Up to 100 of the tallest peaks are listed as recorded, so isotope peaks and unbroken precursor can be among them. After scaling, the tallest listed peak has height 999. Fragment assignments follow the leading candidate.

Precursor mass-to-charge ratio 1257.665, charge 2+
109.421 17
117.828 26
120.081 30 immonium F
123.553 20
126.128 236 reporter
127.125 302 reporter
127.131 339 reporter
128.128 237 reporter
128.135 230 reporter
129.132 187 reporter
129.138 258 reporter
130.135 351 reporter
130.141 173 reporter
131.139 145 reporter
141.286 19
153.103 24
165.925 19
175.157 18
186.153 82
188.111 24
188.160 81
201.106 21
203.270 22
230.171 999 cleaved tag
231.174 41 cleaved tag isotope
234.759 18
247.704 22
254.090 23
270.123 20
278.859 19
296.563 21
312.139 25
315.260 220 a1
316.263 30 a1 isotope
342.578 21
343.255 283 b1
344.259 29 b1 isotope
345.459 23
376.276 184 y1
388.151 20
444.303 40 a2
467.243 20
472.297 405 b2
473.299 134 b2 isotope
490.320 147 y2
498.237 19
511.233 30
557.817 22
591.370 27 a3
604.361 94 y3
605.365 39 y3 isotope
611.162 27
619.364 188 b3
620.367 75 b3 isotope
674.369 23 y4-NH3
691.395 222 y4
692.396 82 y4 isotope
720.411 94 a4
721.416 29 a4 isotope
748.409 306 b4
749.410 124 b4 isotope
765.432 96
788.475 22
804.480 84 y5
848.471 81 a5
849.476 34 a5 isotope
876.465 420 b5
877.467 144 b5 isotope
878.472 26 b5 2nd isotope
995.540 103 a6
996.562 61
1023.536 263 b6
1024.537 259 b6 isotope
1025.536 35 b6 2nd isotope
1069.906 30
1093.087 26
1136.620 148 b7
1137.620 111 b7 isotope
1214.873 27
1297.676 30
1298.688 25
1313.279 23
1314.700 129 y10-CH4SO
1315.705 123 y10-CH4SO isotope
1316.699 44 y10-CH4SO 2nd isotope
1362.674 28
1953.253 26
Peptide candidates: {"[TMT6plex]-IEFEQFLPM[Oxidation]MQAISNNK[TMT6plex]": 0.55, "[TMT6plex]-IEFEQFLPMM[Oxidation]QAISNNK[TMT6plex]": 0.40}
The fragments leave the site open.
Precursor neutral mass: 2513.315 Da

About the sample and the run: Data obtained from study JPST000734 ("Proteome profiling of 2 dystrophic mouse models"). The specimen is from Mus musculus. Muscle cryosections lysed in SDS, filter-aided digestion with trypsin, TMT10plex labelling, IPG-IEF pH 3.7-4.9 peptide fractionation; nanoLC C18 with DMSO/formic acid gradient, Q Exactive data-dependent top-5 HCD. Conditions of this sample: strain: C57BL/6 background; material: tibialis anterior muscle; health: mixed: healthy and Duchenne muscular dystrophy models; time: 80 weeks of age; multiplexed genotypes: wild type, mdx, mdx52 (3 mice each); fraction: IEF fraction 51. The protease used was trypsin. Instrument = Q Exactive; fragmentation = HCD.